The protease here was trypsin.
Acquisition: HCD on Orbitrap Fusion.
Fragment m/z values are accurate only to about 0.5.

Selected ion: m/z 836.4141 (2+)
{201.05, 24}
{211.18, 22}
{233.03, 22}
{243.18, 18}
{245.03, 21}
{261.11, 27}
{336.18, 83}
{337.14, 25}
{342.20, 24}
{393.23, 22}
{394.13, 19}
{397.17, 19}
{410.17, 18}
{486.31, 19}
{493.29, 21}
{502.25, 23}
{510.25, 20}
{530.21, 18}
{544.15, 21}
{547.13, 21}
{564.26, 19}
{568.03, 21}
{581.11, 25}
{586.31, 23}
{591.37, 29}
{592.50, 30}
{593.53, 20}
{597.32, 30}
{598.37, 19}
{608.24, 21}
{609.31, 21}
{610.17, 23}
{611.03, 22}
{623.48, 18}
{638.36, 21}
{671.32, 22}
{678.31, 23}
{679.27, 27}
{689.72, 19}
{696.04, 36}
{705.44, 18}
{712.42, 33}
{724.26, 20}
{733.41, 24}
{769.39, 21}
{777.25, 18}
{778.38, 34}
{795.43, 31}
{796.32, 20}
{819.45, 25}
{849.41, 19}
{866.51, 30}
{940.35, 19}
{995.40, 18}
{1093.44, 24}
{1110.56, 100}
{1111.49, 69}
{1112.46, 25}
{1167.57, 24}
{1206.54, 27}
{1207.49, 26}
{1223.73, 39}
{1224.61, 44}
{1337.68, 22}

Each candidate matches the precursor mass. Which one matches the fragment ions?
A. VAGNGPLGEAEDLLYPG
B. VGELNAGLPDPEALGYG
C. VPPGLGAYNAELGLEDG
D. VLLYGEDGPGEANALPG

A (VAGNGPLGEAEDLLYPG). b and y ions matched: 8 for A, 1 for B, 2 for C and 1 for D.

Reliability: 0.99
Explained peaks: y3 at 336.18, b4 at 342.20, b7-18 at 591.37, a8 at 638.36, b9-17 at 778.38, b9 at 795.43, b9 iso1 at 796.32, b10-17 at 849.41, b10 at 866.51, b11 at 995.40, b12-17 at 1093.44, b12 at 1110.56, b12 iso1 at 1111.49, b13-17 at 1206.54, b13 at 1223.73